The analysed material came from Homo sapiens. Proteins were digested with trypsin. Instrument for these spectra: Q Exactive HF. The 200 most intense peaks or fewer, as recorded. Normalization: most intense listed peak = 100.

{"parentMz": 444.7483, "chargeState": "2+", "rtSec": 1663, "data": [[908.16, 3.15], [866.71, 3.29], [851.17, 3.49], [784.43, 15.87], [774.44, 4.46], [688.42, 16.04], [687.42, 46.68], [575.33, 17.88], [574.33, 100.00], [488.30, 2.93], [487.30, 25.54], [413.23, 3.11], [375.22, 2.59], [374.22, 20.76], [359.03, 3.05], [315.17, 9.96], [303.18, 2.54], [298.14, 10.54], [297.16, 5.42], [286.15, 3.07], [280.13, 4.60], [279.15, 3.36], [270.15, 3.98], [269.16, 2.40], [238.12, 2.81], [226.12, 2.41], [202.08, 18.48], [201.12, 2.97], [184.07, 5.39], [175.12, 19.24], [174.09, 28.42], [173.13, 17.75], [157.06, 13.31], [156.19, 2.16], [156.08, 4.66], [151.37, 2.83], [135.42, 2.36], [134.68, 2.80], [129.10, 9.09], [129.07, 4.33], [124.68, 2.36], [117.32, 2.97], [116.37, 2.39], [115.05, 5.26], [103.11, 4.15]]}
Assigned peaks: 175.12 [y1 +R]; 303.18 [y2 +Q]; 374.22 [y3 +A]; 487.30 [y4 +L]; 574.33 [y5 +S]; 687.42 [y6 +L]; 774.44 [y7 +S]; 202.08 [b2 +NS]; 315.17 [b3 +L]; 286.15 [y2-NH3]; 184.07 [b2-H2O]; 297.16 [b3-H2O]; 298.14 [b3-NH3]; 174.09 [a2]; 173.13 [int(SL-CO)]; 201.12 [int(SL)]; 375.22 [y3 iso1]; 488.30 [y4 iso1]; 575.33 [y5 iso1]; 688.42 [y6 iso1]
Suggested sequence: NSLSLAQR
Est. probability: 99%
Other contenders: none close
Formula: C36H65N13O13 | Monoisotopic mass: 887.4825 Da | Precursor neutral mass: 887.482 Da